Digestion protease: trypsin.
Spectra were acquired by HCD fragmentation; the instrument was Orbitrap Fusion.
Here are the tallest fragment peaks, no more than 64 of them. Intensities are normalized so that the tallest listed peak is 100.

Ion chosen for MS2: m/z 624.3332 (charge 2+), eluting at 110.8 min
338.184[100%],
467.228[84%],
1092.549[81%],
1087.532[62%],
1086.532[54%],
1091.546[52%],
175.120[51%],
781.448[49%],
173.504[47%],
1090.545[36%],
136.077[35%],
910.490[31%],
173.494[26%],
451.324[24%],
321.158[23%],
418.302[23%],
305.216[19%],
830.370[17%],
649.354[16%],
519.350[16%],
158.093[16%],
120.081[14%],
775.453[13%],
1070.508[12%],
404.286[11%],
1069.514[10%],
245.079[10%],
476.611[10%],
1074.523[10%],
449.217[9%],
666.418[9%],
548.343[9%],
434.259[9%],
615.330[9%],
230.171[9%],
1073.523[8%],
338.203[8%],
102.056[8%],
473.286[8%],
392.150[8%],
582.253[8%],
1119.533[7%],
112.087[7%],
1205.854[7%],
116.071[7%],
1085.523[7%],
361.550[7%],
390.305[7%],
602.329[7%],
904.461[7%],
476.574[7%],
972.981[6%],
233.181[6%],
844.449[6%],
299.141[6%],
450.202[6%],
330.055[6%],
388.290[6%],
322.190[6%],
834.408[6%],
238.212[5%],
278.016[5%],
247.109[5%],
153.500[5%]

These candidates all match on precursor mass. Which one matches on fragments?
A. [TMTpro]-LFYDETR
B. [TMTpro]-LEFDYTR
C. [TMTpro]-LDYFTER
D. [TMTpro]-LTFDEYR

Candidate D.

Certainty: high, 99%
Peak identities: 102.056 E immonium | 112.087 R-NH3 immonium | 120.081 F immonium | 136.077 Y immonium | 158.093 y1-NH3 | 175.120 y1 | 245.079 internal-DE | 305.216 tag ion | 321.158 y2-NH3 | 338.184 y2 | 390.305 a1 | 392.150 internal-FDE | 418.302 b1 | 449.217 y3-H2O | 450.202 y3-NH3 | 467.228 y3 | 519.350 b2 | 582.253 y4 | 615.330 precursor-H2O++ | 666.418 b3 | 781.448 b4 | 830.370 y6 | 910.490 b5